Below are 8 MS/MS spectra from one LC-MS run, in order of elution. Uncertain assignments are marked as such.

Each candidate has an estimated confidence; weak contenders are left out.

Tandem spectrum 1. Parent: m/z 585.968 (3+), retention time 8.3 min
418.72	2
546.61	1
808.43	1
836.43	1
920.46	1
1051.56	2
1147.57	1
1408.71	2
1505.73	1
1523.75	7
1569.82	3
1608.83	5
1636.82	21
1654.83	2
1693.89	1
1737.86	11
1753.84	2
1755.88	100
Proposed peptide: GEKRDLHSKNKDDLT [fairly confident]
Modifications: none | Bond coverage: 6 of 14 | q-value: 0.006 | Precursor neutral mass: 1754.882 Da | Stretches of unproven order: G1-E2, K3-H7, S8-K9, N10-D12
Fragment ions: 920.46 y8, 1569.82 y13, 836.43 b7, 418.72 b7 2+, 1051.56 b9 +SK, 1408.71 b12 +NKD, 1523.75 b13 +D, 1636.82 b14 +L, 1147.57 b10-H2O, 1505.73 b13-H2O, 808.43 a7, 1608.83 a14, 1755.88 precursor

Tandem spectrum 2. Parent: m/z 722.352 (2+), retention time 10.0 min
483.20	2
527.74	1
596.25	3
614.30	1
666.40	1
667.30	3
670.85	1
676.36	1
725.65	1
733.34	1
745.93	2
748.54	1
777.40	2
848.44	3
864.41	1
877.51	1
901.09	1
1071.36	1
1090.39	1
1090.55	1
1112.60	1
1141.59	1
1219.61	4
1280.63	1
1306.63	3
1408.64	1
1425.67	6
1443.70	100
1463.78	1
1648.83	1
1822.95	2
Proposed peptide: HSEEIATSQAAATK [fairly confident]
Modifications: none | Bond coverage: 7 of 13 | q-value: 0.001 | Precursor neutral mass: 1442.689 Da | Stretches of unproven order: E4-I5, S8-A10, A11-K14
Fragment ions: 676.36 y7, 777.40 y8 +T, 848.44 y9 +A, 1090.55 y11 +EI, 1219.61 y12 +E, 1306.63 y13 +S, 596.25 b5, 667.30 b6 +A, 527.74 b10 2+, 1443.70 precursor

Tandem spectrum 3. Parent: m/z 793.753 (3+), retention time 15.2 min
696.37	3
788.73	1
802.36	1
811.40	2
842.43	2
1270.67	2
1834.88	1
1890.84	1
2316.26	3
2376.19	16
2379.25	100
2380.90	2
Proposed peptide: APSGRM[Oxidation]SVLKNLQGLDPSHRIS [tentative]
Precursor neutral mass: 2378.237 Da
Fragment ions: 696.37 y6, 811.40 y7 +D, 802.36 b8, 1270.67 b12, 842.43 b16 2+, 2379.25 precursor

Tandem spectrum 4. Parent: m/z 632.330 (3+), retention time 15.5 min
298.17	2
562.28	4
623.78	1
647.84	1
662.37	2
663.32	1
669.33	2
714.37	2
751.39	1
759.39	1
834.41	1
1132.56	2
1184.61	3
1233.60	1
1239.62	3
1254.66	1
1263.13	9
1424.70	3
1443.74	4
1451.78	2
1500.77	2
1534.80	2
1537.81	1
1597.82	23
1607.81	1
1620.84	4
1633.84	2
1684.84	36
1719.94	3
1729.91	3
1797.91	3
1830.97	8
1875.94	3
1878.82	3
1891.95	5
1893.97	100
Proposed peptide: PISPGPLTPM[Oxidation]REKDVLE [fairly confident]
Modifications: oxidation on M10 | Bond coverage: 7 of 16 | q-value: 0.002 | Precursor neutral mass: 1893.968 Da | Stretches of unproven order: P6-L7, P9-E17
Fragment ions: 1132.56 y9, 1233.60 y10 +T, 1443.74 y12 +PL, 1500.77 y13 +G, 1597.82 y14 +P, 1684.84 y15 +S, 562.28 y15 3+, 1797.91 y16 +I, 298.17 b3 +PIS, 662.37 b7, 714.37 y6-H2O, 1620.84 y15-CH4SO, 834.41 y15-NH3 2+, 759.39 b14-H2O 2+, 1729.91 b16-H2O

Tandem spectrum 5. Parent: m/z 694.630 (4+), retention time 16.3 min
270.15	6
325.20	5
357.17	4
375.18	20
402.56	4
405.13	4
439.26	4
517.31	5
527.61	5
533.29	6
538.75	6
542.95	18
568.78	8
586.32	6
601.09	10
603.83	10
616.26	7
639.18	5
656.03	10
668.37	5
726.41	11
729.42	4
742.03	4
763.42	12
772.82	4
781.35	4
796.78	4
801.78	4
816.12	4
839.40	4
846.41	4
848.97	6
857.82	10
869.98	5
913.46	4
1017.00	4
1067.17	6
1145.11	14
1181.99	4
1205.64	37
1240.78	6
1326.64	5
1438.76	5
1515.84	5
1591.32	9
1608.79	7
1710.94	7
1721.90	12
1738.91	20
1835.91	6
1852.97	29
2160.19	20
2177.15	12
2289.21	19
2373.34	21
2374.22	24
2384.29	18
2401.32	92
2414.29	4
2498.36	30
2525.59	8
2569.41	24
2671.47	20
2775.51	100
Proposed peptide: RAWPLPRRGDHPWIPKPVQIPATS [fairly confident]
Modifications: none | Bond coverage: 9 of 23 | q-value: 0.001 | Precursor neutral mass: 2774.491 Da | Stretches of unproven order: R1-R7, G9-D10, H11-I14, P15-V18, T23-S24
Fragment ions: 375.18 y4, 439.26 b7 2+, 517.31 b8 2+ +R, 1205.64 b10 +GD, 402.56 b10 3+, 1738.91 b14, 869.98 b14 2+, 2160.19 b18, 763.42 b19 3+ +Q, 2401.32 b20 +I, 2498.36 b21 +P, 2569.41 b22 +A, 357.17 y4-H2O, 1608.79 b13-NH3, 1721.90 b14-NH3, 2384.29 b20-NH3, 1710.94 a14, 2373.34 a20, 2775.51 precursor

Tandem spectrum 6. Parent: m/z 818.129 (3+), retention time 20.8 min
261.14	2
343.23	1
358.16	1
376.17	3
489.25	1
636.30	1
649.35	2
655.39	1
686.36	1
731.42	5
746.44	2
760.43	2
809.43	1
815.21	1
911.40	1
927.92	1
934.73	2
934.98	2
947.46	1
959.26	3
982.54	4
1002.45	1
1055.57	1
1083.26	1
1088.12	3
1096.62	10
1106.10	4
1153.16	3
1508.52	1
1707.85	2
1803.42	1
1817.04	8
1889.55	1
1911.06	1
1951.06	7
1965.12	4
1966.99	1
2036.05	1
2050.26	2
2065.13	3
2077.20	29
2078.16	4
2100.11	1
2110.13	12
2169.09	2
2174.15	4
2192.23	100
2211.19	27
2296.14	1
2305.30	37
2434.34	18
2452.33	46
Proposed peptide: LKTPPRVLTLSERPLDFLDLE [fairly confident]
Modifications: none | Bond coverage: 8 of 20 | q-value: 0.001 | Precursor neutral mass: 2451.365 Da | Stretches of unproven order: L1-K2, P4-R13, P14-D16
Fragment ions: 261.14 y2 +LE, 376.17 y3 +D, 489.25 y4 +L, 2110.13 y18, 1055.57 y18 2+, 2211.19 y19 +T, 1106.10 y19 2+, 343.23 b3 +LKT, 746.44 b13 2+, 1817.04 b16 +PLD, 982.54 b17 2+ +F, 2077.20 b18 +L, 2192.23 b19 +D, 1096.62 b19 2+, 2305.30 b20 +L, 1153.16 b20 2+, 358.16 y3-H2O, 2452.33 precursor

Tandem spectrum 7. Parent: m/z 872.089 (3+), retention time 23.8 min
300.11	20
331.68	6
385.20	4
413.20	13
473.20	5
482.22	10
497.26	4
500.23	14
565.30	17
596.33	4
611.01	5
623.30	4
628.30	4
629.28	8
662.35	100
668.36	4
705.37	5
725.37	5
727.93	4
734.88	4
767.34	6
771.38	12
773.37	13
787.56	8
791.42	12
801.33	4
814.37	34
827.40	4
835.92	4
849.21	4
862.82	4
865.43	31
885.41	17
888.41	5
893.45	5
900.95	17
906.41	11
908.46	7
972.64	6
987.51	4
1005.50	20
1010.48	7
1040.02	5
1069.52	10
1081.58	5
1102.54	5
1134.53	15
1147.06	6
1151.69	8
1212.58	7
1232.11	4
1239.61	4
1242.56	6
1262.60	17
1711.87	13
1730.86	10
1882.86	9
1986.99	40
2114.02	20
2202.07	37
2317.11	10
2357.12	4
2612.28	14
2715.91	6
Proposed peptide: [Acetyl]-AADISQWAGPLSLQEVDEPPQHAL [confident]
Modifications: acetylation on the N-terminus | Bond coverage: 14 of 23 | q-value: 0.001 | Precursor neutral mass: 2613.245 Da | Stretches of unproven order: A1-D3, G9-S12, P20-L24
Fragment ions: 565.30 y5, 662.35 y6 +P, 331.68 y6 2+, 791.42 y7 +E, 906.41 y8 +D, 1005.50 y9 +V, 1134.53 y10 +E, 1262.60 y11 +Q, 865.43 y16 2+, 900.95 y17 2+ +A, 1986.99 y18 +W, 2202.07 y20 +SQ, 300.11 b3 +[Acetyl]-AAD, 413.20 b4 +I, 500.23 b5 +S, 628.30 b6 +Q, 814.37 b7 +W, 885.41 b8 +A, 1239.61 b12, 773.37 y7-H2O, 888.41 y8-H2O, 987.51 y9-H2O, 623.30 y11-NH3 2+, 1711.87 y16-H2O, 1242.56 y23-NH3 2+, 482.22 b5-H2O, 385.20 a4, 668.36 int. PLSLQE

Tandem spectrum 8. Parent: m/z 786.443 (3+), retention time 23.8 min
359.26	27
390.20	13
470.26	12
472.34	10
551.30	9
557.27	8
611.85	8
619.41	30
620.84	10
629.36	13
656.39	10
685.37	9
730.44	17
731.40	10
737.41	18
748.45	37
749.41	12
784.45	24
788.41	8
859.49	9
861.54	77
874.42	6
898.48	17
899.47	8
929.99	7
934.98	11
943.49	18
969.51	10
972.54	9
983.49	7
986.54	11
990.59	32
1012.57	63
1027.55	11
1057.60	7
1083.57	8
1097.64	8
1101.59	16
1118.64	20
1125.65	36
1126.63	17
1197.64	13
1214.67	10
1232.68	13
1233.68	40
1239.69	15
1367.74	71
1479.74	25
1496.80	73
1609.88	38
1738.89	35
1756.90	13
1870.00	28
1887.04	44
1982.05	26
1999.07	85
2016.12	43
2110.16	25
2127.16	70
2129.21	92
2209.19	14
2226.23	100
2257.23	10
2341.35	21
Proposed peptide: VELQSKVDLLNQEIEFLKVL [confident]
Modifications: none | Bond coverage: 18 of 19 | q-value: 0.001 | Precursor neutral mass: 2356.307 Da | Stretches of unproven order: V1-E2
Fragment ions: 359.26 y3 +KVL, 472.34 y4 +L, 619.41 y5 +F, 748.45 y6 +E, 861.54 y7 +I, 990.59 y8 +E, 1118.64 y9 +Q, 1232.68 y10 +N, 2016.12 y17, 2129.21 y18 +L, 470.26 b4, 557.27 b5 +S, 685.37 b6 +K, 784.45 b7 +V, 899.47 b8 +D, 1012.57 b9 +L, 1125.65 b10 +L, 1239.69 b11 +N, 1367.74 b12 +Q, 1496.80 b13 +E, 1609.88 b14 +I, 1738.89 b15 +E, 943.49 b16 2+ +F, 1999.07 b17 +L, 2127.16 b18 +K, 2226.23 b19 +V, 730.44 y6-H2O, 1101.59 y9-NH3, 551.30 y9-NH3 2+, 1214.67 y10-H2O, 1870.00 y16-H2O, 611.85 b11-NH3 2+, 1479.74 b13-NH3, 934.98 b16-NH3 2+, 1982.05 b17-NH3, 2110.16 b18-NH3, 2209.19 b19-NH3, 1097.64 a10, 390.20 int. IEF

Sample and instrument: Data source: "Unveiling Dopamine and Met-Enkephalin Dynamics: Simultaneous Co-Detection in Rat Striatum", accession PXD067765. Species: Rattus norvegicus. Conditions of this sample: material: striatal slice releasate; extract: C18 microbead capture. Data were acquired on peptides that had not been treated with a protease. Tandem mass spectra were obtained on timsTOF Pro 2.